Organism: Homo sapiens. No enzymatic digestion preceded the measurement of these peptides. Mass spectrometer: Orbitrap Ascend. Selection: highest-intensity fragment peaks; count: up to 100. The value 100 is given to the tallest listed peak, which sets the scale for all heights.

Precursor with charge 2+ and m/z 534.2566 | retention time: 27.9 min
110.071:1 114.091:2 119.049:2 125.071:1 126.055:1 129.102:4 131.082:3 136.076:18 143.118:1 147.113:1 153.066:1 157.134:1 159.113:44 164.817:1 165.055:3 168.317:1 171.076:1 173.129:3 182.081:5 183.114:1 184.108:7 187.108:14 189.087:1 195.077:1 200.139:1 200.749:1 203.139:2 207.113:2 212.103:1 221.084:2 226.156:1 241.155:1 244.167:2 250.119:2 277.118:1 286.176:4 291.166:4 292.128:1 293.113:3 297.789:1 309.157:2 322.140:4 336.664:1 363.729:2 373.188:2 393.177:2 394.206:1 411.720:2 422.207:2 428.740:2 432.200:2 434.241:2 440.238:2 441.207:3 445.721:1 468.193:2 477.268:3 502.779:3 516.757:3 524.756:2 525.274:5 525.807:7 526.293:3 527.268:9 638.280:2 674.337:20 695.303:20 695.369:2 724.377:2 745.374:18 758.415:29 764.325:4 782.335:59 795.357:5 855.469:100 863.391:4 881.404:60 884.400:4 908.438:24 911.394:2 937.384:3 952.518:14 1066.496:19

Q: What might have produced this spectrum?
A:
- SVVSGSEMSGK - 0.99

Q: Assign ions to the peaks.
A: 881.404 = y9; 782.335 = y8; 159.113 = a2; 695.303 = y7; 187.108 = b2; 129.102 = y1-H2O; 863.391 = y9-H2O; 291.166 = y3; 286.176 = b3; 764.325 = y8-H2O; 441.207 = y9(2+); 638.280 = y6; 422.207 = y4; 432.200 = y9-H2O(2+); 147.113 = y1
Probably co-isolated: SAYAFSHQR [z=2] - 322.140 = b3; 393.177 = b4; 440.238 = y3; 527.268 = y4; 674.337 = y5; 745.374 = y6; 908.438 = y7